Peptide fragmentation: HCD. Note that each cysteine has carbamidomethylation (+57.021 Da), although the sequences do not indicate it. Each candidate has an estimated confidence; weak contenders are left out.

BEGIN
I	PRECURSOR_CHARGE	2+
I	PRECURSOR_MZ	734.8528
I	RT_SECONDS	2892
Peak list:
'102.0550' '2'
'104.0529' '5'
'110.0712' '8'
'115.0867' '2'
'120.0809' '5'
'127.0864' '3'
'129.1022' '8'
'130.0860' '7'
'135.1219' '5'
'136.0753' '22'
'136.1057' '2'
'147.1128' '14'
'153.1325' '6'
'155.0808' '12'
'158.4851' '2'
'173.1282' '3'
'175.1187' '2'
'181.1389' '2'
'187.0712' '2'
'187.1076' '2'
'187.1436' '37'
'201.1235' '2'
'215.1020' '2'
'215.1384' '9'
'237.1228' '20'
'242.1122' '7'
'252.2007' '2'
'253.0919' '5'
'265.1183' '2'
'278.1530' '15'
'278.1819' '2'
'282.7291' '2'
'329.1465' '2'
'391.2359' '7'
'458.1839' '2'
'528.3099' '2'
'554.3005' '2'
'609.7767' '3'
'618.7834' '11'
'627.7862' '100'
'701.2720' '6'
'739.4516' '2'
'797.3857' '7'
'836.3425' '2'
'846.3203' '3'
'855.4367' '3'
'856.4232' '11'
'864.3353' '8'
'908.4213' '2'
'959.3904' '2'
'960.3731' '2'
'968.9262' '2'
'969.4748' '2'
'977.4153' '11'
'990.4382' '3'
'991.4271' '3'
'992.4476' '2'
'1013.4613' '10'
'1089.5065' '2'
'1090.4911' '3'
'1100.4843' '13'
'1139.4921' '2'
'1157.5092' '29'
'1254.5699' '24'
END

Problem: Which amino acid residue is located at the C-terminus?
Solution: Residue: lysine (K).

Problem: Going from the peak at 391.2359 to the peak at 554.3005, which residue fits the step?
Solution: The separation is 163.0646, consistent with tyrosine (Y) at residue mass 163.0633.

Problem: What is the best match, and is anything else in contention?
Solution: TLPGSSENEYIMK
Confidence in the match: almost certain, 99%

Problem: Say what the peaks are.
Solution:
627.7862 y11++
187.1436 a2
1157.5092 y10
1254.5699 y11
136.0753 Imm-Y
278.1530 y2
147.1128 y1
1100.4843 y9
155.0808 int(PG)
618.7834 y11-H2O++
1013.4613 y8
215.1384 b2
129.1022 y1-H2O
130.0860 y1-NH3
391.2359 y3
797.3857 y6
242.1122 int(PGS)
104.0529 Imm-M
127.0864 int(PG-CO)
102.0550 Imm-E
554.3005 y4
329.1465 int(PGSS)
908.4213 y7-H2O
1139.4921 y10-H2O

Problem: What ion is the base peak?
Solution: The peak at m/z 627.7862 comes from y11++, that is, the last 11 residues (PGSSENEYIMK), charge 2+.

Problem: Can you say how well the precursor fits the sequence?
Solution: That is an error of -0.3 ppm, since the calculated m/z is 734.8530.

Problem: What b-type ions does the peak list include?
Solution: b2.

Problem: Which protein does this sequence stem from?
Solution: Exportin-2 (CSE1L, P55060), residues 562 to 574.